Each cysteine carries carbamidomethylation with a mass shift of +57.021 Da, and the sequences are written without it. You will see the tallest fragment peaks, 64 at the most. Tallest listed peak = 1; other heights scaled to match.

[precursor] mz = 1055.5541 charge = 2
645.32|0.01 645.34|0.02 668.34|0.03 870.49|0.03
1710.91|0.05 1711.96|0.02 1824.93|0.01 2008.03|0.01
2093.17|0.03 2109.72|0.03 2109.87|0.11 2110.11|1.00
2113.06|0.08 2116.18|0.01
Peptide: SVVNPGNPSGAFIPKPMLER (90%)
PTMs: none; Theoretical neutral mass: 2109.1041 Da; Precursor error: -4.9 ppm; Cleavages seen: 5 of 19; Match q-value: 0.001; Protein: Os01g0178000 protein (P0509B06.2-1, A2ZPW5); Protein positions: 170-189; Taxon: Oryza sativa; Peptide ends: one end was not made by the enzyme; Stretches of unproven order: S1-V3, P5-N7, P8-I13, P14-K15, P16-R20
Interpreted peaks:
  645.34 y5
  668.34 b7
  870.49 y7
  1710.91 y16
  1824.93 y17
  2110.11 parent

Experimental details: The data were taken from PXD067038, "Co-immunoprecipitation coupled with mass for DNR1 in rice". Taxon: Oryza sativa. Enzyme used for proteolysis: trypsin. Tandem mass spectra were obtained on autoflex by means of CID fragmentation.